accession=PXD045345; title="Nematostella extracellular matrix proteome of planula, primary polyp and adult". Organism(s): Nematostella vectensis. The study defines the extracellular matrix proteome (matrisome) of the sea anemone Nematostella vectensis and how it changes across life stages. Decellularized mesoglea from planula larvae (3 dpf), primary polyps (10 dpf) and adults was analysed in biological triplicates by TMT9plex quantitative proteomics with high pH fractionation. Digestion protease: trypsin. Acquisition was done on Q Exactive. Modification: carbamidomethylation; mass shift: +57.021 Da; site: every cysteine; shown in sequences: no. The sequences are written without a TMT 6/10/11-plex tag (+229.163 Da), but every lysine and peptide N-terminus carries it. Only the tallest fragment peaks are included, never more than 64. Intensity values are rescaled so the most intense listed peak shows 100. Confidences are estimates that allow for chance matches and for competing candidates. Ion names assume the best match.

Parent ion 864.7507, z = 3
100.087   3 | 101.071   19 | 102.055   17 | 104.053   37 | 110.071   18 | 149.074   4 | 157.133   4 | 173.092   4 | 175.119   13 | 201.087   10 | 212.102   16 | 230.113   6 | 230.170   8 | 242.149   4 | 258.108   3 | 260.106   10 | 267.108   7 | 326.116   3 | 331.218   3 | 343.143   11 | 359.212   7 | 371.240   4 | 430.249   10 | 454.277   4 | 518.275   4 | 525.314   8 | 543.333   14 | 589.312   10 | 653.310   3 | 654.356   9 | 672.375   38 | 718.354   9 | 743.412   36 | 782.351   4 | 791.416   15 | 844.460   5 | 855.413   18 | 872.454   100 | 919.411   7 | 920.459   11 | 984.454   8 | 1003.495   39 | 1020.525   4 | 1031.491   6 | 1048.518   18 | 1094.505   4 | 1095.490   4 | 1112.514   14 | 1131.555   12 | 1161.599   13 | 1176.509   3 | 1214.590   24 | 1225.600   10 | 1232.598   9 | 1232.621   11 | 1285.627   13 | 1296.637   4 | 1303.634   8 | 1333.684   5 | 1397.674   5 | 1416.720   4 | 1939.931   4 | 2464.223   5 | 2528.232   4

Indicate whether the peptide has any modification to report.
Yes. What should be reported: oxidation on M17 and oxidation on M19.

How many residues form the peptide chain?
Residues: 20.

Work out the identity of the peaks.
{"101.07": "Q immonium", "102.06": "E immonium", "104.05": "M immonium", "110.07": "H immonium", "173.09": "int(TA)", "175.12": "y1", "201.09": "int(EA)", "212.10": "int(QT-H2O)", "230.11": "int(QT)", "230.17": "cleaved tag", "242.15": "int(IQ)", "258.11": "int(QE)", "260.11": "int(MQ)", "267.11": "int(EH)", "331.22": "a1", "359.21": "b1", "371.24": "y3-CH4SO", "430.25": "b2", "518.28": "y4-CH4SO", "543.33": "b3", "589.31": "y5-CH4SO", "653.31": "y5", "672.38": "b4", "718.35": "y6-CH4SO", "743.41": "b5", "782.35": "y6", "844.46": "a6", "855.41": "y7-CH4SO", "872.45": "b6", "919.41": "y7", "984.45": "y8-CH4SO", "1003.50": "b7", "1112.51": "y9-CH4SO", "1131.56": "b8", "1176.51": "y9", "1214.59": "b9-H2O", "1225.60": "y10-CH4SO", "1232.60": "b9", "1285.63": "b10-H2O", "1296.64": "y11-CH4SO", "1303.63": "b10", "1397.67": "y12-CH4SO", "1416.72": "b11", "1939.93": "b15"}

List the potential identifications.
* EALEAEMQTAIQEHEAM(+15.99)LM(+15.99)R, probability 0.99

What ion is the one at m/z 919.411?
m/z 919.411 is assigned as y7, that is, the last 7 residues (HEAMLMR), charge 1+.

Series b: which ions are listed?
b1, b2, b3, b4, b5, b6, b7, b8, b9, b10, b11 and b15.

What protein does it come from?
RRM domain-containing protein (NEMVEDRAFT_v1g112507, A7SBS2), residues 229 to 248.